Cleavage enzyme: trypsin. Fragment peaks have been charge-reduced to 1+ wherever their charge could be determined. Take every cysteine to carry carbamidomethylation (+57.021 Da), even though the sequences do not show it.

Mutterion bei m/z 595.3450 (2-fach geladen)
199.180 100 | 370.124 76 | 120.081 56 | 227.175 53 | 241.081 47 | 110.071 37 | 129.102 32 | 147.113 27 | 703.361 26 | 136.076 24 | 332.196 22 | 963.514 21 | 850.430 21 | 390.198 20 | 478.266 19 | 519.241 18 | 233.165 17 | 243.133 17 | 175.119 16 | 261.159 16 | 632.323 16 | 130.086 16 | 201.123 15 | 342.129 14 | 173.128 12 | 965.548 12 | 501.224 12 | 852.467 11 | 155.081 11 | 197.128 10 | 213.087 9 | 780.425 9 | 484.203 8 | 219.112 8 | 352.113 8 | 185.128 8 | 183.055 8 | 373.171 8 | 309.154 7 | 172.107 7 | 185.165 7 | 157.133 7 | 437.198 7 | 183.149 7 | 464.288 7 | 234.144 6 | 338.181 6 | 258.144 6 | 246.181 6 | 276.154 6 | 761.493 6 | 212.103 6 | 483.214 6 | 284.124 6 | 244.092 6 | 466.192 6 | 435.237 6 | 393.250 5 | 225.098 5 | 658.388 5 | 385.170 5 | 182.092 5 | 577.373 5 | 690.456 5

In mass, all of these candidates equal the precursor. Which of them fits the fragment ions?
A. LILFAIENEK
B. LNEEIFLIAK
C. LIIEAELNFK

Option A.

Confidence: 0.99
Peak assignments:
- y1+, 147.113
- y2+, 276.154
- y3+, 390.198
- y4+, 519.241
- y5+, 632.323
- y6+, 703.361
- y7+, 850.430
- y8+, 963.514
- b2+, 227.175
- y1-H2O+, 129.102
- y1-NH3+, 130.086
- y2-H2O+, 258.144
- y3-NH3+, 373.171
- y4-H2O+, 501.224
- a2+, 199.180
- int(LFA), 332.196
- imm F, 120.081